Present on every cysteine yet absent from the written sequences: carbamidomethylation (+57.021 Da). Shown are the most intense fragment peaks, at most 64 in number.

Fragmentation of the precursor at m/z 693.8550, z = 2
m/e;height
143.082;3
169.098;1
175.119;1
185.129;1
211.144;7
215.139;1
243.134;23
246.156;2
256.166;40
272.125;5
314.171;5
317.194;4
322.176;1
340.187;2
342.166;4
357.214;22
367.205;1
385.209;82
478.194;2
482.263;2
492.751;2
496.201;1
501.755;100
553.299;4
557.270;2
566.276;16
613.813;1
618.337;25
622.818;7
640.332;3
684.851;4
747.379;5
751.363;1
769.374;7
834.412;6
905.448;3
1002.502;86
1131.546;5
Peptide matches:
1. AALEPASEPGFAAR	99%
Calculated mass: 1385.6939 Da; Error: +1.1 ppm; Explained intensity: 96%; Cleavages seen: 10 of 13; Observed mass: 1385.695 Da; Residues the ladder does not order: P9-F11
Fragment assignments: y1 (175.119); y2 (246.156); y3 (317.194); y6 (618.337); y7 (747.379); y8 (834.412); y9 (905.448); y10 (1002.502); y10++ (501.755); y11 (1131.546); y11++ (566.276); y12++ (622.818); b2 (143.082); b3 (256.166); b4 (385.209); b5 (482.263); b6 (553.299); b7 (640.332); b8 (769.374); y10-H2O++ (492.751); y11-H2O++ (557.270); y12-H2O++ (613.813); b8-H2O (751.363); a4 (357.214); parent-H2O++ (684.851); internal PA (169.098); internal AL (185.129); internal LE-CO (215.139); internal LE (243.134); internal ALE (314.171); internal LEP-H2O (322.176); internal LEP (340.187)

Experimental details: Experimental condition: run type: standard. Ions fragmented via HCD. No biological sample was used; the peptides were synthesised.